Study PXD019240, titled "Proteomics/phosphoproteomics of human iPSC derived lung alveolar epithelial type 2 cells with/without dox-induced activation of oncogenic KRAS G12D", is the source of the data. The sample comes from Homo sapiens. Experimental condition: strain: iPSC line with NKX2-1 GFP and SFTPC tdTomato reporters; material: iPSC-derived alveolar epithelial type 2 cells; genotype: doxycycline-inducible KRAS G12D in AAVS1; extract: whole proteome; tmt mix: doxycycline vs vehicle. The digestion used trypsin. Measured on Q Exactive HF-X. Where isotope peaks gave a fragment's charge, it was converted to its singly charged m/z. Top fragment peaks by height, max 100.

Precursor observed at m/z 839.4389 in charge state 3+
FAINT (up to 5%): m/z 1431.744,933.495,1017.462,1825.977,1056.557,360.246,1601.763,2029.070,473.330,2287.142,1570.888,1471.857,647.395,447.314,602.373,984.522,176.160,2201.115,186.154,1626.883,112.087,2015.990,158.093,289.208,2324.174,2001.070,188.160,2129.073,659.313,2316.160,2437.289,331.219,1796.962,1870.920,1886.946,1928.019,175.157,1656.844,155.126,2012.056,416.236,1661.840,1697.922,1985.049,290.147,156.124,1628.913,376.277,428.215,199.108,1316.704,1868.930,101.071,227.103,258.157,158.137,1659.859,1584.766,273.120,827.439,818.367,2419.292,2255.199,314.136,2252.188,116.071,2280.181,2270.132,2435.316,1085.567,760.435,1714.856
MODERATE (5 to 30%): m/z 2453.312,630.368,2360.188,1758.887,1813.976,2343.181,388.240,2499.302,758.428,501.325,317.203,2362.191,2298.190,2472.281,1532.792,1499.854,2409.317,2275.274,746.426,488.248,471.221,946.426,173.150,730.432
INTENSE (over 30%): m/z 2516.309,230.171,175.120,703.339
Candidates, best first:
1) [TMT6plex]-SALEQPETGK[TMT6plex]AGADGGTPTDR [secure, 99%]
Modifications: a TMT 6/10/11-plex tag on the N-terminus and a TMT 6/10/11-plex tag on K10; Elemental formula: C99[13C]8H176N28[15N]2O39; Calculated monoisotopic mass: 2515.2920 Da; Precursor mass error: +1.1 ppm; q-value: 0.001; From protein: Zinc finger CCCH domain-containing protein 4 (ZC3H4, Q9UPT8); Protein's organism: Homo sapiens; Observed mass: 2515.295 Da
Ion assignments: 175.120 is y1; 290.147 is y2; 488.248 is y4; 703.339 is y7; 818.367 is y8; 946.426 is y10; 1017.462 is y11; 1431.744 is y13; 1532.792 is y14; 1661.840 is y15; 1758.887 is y16; 1886.946 is y17; 2015.990 is y18; 2129.073 is y19; 317.203 is b1; 388.240 is b2; 501.325 is b3; 630.368 is b4; 758.428 is b5; 984.522 is b7; 1085.567 is b8; 1499.854 is b10; 1570.888 is b11; 1813.976 is b14; 1928.019 is b16; 2029.070 is b17; 158.093 is y1-NH3; 273.120 is y2-NH3; 471.221 is y4-NH3; 1868.930 is y17-H2O; 1796.962 is b14-NH3; 2012.056 is b17-NH3; 2324.174 is b20-H2O; 289.208 is a1; 360.246 is a2; 473.330 is a3; 602.373 is a4; 730.432 is a5; 1471.857 is a10; 2001.070 is a17; 2516.309 is prec; 199.108 is internal TP; 227.103 is internal PE; 314.136 is internal PTD; 101.071 is Imm-Q; 112.087 is Imm-R-NH3; 230.171 is whole tag